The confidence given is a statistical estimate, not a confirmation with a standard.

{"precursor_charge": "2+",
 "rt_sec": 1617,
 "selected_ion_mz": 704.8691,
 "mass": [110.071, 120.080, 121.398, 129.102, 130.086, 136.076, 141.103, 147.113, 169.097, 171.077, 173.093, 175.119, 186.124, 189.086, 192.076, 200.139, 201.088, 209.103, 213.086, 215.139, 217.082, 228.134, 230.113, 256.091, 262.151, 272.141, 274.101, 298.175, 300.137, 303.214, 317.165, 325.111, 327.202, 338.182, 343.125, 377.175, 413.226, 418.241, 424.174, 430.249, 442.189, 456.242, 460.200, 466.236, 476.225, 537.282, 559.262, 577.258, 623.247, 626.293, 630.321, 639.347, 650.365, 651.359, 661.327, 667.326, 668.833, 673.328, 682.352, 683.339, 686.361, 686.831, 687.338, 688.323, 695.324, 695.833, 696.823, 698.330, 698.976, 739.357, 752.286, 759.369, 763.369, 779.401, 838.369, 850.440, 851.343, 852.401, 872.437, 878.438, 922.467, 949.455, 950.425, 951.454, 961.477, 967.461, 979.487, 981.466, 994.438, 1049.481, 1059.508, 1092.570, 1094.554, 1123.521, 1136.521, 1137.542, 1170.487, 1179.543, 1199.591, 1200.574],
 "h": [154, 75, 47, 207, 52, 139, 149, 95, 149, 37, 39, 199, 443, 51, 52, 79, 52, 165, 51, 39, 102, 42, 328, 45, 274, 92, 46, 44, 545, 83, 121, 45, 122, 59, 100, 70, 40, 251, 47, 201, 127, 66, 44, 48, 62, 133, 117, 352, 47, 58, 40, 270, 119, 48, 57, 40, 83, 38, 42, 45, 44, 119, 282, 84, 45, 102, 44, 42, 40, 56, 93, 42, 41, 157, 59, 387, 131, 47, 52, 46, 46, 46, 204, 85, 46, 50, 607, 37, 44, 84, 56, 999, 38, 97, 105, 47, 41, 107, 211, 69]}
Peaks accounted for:
  1092.570 y9
  979.487 y8
  300.137 b2-NH3
  850.440 y7
  639.347 y10 2+
  430.249 b3
  175.119 y1
  779.401 y6
  136.076 immonium Y
  537.282 y4
  317.165 b2
  650.365 y5
  338.182 y2
  466.236 y3
  961.477 y8-H2O
  759.369 b6
  630.321 b5
  413.226 b3-NH3
First choice: MK(+57.02)LEAEIAQYR
Posterior probability: 0.60
Close rivals: (+57.02)-MKLEAEIAQYR, probability 0.15
Observed mass: 1407.724 Da

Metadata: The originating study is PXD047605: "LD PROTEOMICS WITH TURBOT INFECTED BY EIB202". The analysed material came from Scophthalmus maximus. Conditions of this sample: material: liver lipid droplets; time: 48 hours post-injection; treatment: PBS injection (control). The proteins were cleaved with trypsin. Setup: Q Exactive HF, HCD.